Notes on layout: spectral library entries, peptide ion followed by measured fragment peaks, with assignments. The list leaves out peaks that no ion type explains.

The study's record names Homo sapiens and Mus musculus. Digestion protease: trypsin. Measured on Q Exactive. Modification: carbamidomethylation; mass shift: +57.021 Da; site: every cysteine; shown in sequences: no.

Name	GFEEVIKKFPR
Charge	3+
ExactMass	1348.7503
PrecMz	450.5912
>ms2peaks
102.0553 11 (imm E)
120.0808 96 (imm F)
175.1185 21 (y1)
177.1021 100 (a2)
205.0966 14 (b2)
259.0917 18 (internal EE)
272.1714 13 (y2)
338.2187 13 (y5²⁺)
358.1602 13 (internal EEV)
419.2407 20 (y3)
444.2968 10 (y7²⁺)
508.8165 26 (y8²⁺)
547.3362 20 (y4)
564.3331 28 (y9-H2O²⁺)
573.3374 69 (y9²⁺)
675.4278 25 (y5)
788.5130 16 (y6)
Posterior probability: 0.99

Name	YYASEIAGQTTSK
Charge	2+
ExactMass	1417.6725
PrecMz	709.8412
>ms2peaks
129.1019 23 (y1-H2O)
136.0755 100 (imm Y)
216.1327 7 (y2-H2O)
234.1439 7 (y2)
235.1060 9 (internal YA)
288.1173 6 (internal ASE)
299.1385 95 (a2)
327.1328 45 (b2)
330.1662 6 (internal SEI)
335.1951 8 (y3)
398.1693 14 (b3)
436.2403 11 (y4)
621.3222 30 (y6)
692.3583 38 (y7)
805.4395 16 (y8)
934.4711 15 (y9)
1021.5093 25 (y10)
1074.5320 12 (y11-H2O)
1092.5549 39 (y11)
Posterior probability: 0.99

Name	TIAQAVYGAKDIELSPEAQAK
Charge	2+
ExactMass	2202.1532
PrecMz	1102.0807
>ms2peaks
187.1429 31 (a2)
200.1023 18 (internal AQ)
215.1384 25 (b2)
218.1493 22 (y2)
346.2093 19 (y3)
414.2340 23 (b4)
417.2432 26 (y4)
467.2586 36 (b5-H2O)
485.2703 47 (b5)
566.3311 32 (b6-H2O)
584.3394 22 (b6)
643.3392 80 (y6)
730.3716 47 (y7)
859.9454 20 (y16²⁺)
972.5012 22 (y9)
995.0124 49 (y19²⁺)
1085.5756 21 (y10)
1093.5645 35 (parent-NH3²⁺)
1200.6057 35 (y11)
1328.7017 32 (y12)
1456.7465 84 (y14)
1473.7983 20 (b14)
1542.7955 19 (b15-H2O)
1619.8186 100 (y15)
1718.8882 47 (y16)
Posterior probability: 0.99

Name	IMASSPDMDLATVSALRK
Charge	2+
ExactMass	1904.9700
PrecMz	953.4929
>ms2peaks
213.0854 9 (internal PD)
217.1358 55 (a2)
245.1312 59 (b2)
316.1683 20 (b3)
403.2003 10 (b4)
574.3638 25 (y5)
602.8370 10 (y11²⁺)
673.4339 10 (y6)
708.8777 28 (y13²⁺)
709.3765 39 (y13²⁺ 13C)
743.8868 12 (y14-NH3²⁺)
752.3937 15 (y14²⁺)
752.8898 18 (y14²⁺ 13C)
774.4756 16 (y7)
831.4212 13 (y16²⁺)
845.5168 20 (y8)
958.6057 25 (y9)
1073.6254 18 (y10)
1204.6718 21 (y11)
1319.6947 11 (y12)
1416.7563 100 (y13)
1503.7872 25 (y14)
1590.8058 27 (y15)
1591.8124 29 (y15 13C)
1661.8335 37 (y16)
Posterior probability: 0.99

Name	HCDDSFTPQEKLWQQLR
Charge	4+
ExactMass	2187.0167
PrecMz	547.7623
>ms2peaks
159.0918 19 (imm W)
175.1194 26 (y1)
226.1187 32 (internal PQ)
298.0965 16 (b2)
416.2607 18 (y3)
442.5821 42 (y10³⁺)
528.1509 16 (b4)
544.3215 46 (y4)
597.1714 42 (b5-H2O)
605.8378 19 (y9-H2O²⁺)
606.3354 45 (y9-NH3²⁺)
614.8427 17 (y9²⁺)
615.1841 45 (b5)
663.3696 100 (y10²⁺)
730.3967 50 (y5)
734.2578 15 (a6)
744.2392 25 (b6-H2O)
762.2503 51 (b6)
843.4849 38 (y6)
971.5772 17 (y7)
1100.6195 36 (y8)
Posterior probability: 0.99